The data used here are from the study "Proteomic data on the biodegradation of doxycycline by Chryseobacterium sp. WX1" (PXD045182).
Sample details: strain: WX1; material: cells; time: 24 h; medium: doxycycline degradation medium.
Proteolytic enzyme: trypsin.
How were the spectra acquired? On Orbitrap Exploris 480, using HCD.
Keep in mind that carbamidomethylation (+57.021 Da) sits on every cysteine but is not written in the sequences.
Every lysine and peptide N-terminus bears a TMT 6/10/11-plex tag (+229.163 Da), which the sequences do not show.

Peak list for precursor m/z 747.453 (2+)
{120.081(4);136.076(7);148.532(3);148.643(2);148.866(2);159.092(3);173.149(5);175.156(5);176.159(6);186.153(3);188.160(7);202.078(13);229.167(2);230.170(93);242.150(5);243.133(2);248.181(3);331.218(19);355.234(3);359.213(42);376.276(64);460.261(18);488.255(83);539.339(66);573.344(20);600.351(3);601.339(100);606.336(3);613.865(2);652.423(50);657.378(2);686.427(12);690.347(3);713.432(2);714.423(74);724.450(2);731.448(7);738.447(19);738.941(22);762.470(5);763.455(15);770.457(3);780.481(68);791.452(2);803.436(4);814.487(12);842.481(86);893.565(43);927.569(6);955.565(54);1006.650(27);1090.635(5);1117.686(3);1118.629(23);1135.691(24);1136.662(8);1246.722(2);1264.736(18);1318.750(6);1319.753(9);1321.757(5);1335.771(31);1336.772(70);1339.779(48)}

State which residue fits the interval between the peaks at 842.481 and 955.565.
gap=113.084; residue=leucine or isoleucine (L/I); residue mass=113.084

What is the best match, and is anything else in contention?
1) EELIQLYK [almost certain]

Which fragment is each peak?
601.339 -> b3, 230.170 -> whole tag, 842.481 -> b5, 488.255 -> b2, 714.423 -> b4, 780.481 -> y4, 539.339 -> y2, 376.276 -> y1, 955.565 -> b6, 652.423 -> y3, 893.565 -> y5, 359.213 -> b1, 1006.650 -> y6, 1135.691 -> y7, 1118.629 -> b7, 738.941 -> parent-NH3++, 573.344 -> a3, 738.447 -> parent-H2O++, 331.218 -> a1, 460.261 -> a2, 763.455 -> y4-NH3, 814.487 -> a5, 686.427 -> a4, 136.076 -> imm(Y), 927.569 -> a6, 762.470 -> y4-H2O, 242.150 -> IQ internal, 1090.635 -> a7, 355.234 -> LIQ internal, 1117.686 -> y7-H2O, 243.133 -> EL internal

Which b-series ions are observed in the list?
b1, b2, b3, b4, b5, b6 and b7.

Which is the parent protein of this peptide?
(Alpha)-aspartyl dipeptidase (AOB46_13580, A0A0N1KTM9, Chryseobacterium indologenes), residues 22 to 29.

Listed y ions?
y1, y2, y3, y4, y5, y6 and y7.